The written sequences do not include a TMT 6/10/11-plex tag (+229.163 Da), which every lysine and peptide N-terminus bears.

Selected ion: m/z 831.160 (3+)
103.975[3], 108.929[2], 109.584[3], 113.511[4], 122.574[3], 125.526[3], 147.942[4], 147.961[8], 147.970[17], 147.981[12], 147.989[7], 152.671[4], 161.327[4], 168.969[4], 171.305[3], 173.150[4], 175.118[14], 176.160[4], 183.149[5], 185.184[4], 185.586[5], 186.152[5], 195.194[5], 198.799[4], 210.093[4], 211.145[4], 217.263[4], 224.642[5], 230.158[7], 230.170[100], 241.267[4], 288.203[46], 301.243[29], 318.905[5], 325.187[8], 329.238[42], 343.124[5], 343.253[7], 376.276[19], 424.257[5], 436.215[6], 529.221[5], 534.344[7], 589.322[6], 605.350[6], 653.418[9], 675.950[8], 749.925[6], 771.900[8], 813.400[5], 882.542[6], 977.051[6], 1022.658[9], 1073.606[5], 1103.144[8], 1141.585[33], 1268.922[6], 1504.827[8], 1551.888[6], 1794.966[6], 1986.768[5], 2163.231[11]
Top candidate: VPLNVQLKPEVSPTQDIR
ID confidence: 0.90
Next best: nothing close
Molecular formula: C106[13C]8H193N27[15N]2O32
Calculated monoisotopic mass: 2490.4576 Da
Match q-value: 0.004
Order taken from the database: P2-L3, V5-L7, P9-D16
Fragment ions:
175.118 y1
230.170 whole tag
288.203 y2
301.243 a1
325.187 internal PLN
329.238 b1
424.257 internal PLNV
653.418 b4
675.950 b8^2
749.925 y11^2
977.051 y15^2
1073.606 y17-NH3^2
1141.585 y10
2163.231 y17

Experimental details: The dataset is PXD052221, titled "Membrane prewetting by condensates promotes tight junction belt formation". Sample: Canis lupus familiaris. Sample conditions: strain: MDCK-II. The enzyme used for digestion was trypsin. For these measurements the instrument was Orbitrap Fusion Lumos.